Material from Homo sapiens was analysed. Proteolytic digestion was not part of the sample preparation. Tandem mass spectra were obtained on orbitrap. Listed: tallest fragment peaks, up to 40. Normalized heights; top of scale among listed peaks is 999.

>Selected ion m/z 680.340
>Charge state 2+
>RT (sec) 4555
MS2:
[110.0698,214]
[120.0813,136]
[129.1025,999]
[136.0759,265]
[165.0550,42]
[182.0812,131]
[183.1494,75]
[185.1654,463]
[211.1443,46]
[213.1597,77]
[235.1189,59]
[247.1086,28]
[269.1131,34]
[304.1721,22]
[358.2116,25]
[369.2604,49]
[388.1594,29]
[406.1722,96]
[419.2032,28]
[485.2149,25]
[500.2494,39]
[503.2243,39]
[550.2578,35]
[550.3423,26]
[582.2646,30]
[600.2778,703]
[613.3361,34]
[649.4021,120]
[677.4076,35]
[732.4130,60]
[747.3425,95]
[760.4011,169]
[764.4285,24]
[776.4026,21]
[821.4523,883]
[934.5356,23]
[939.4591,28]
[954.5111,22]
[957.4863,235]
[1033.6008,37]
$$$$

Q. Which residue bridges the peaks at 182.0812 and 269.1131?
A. They sit 87.0319 apart, and that matches serine (S) (residue mass 87.0320).

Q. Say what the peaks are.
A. 600.2778 is y5, 136.0759 is imm Y, 957.4863 is y8, 110.0698 is imm H, 760.4011 is b6, 120.0813 is imm F, 182.0812 is y1, 406.1722 is y3, 747.3425 is y6, 183.1494 is int. PI-CO, 732.4130 is a6, 235.1189 is int. PH, 211.1443 is int. PI, 500.2494 is b4, 503.2243 is y4, 269.1131 is y2, 613.3361 is b5, 582.2646 is y5-H2O, 388.1594 is y3-H2O, 419.2032 is int. PPHS, 247.1086 is a2, 939.4591 is y8-H2O, 358.2116 is int. PIF, 485.2149 is y4-H2O, 954.5111 is b8

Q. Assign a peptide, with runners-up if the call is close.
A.
- [-17.0265]-QYKPIFPPHSY, confident, 99%

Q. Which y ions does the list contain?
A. y1, y2, y3, y4, y5, y6 and y8.

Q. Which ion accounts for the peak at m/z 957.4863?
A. m/z 957.4863 is y8: the last 8 residues (PIFPPHSY), charge 1+.

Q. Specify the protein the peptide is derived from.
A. Homeodomain-interacting protein kinase 3 (HIPK3, Q9H422), residues 1182 to 1192.

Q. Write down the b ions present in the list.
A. b4, b5, b6 and b8.